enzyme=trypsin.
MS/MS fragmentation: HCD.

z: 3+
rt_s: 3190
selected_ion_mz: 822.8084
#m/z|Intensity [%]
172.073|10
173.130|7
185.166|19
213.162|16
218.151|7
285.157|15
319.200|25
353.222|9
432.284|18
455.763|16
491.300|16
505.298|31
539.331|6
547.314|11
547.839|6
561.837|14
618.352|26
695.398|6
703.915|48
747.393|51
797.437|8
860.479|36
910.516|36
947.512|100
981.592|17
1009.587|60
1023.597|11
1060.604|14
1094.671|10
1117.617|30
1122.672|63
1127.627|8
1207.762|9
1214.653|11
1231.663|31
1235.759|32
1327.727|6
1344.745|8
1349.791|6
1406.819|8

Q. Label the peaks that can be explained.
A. 218.151: y2 | 319.200: y3 | 432.284: y4 | 547.314: y5 | 618.352: y6 | 747.393: y7 | 860.479: y8 | 947.512: y9 | 1060.604: y10 | 1117.617: y11 | 1231.663: y12 | 1344.745: y13 | 1127.627: y21 2+ | 213.162: b2 | 910.516: b8 | 455.763: b8 2+ | 1009.587: b9 | 505.298: b9 2+ | 1122.672: b10 | 561.837: b10 2+ | 1235.759: b11 | 1349.791: b12 | 1406.819: b13 | 703.915: b13 2+ | 1327.727: y13-NH3 | 695.398: b13-NH3 2+ | 185.166: a2 | 981.592: a9 | 1094.671: a10 | 1207.762: a11 | 172.073: int. GN | 285.157: int. LNG

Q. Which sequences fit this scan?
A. VLEQLRGNVLLNGLSLEADITAK [99%]

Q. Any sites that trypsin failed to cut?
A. The number of missed sites is 1: after R6.

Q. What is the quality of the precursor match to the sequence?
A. From the calculated m/z, 822.8024, an error of +7.3 ppm follows.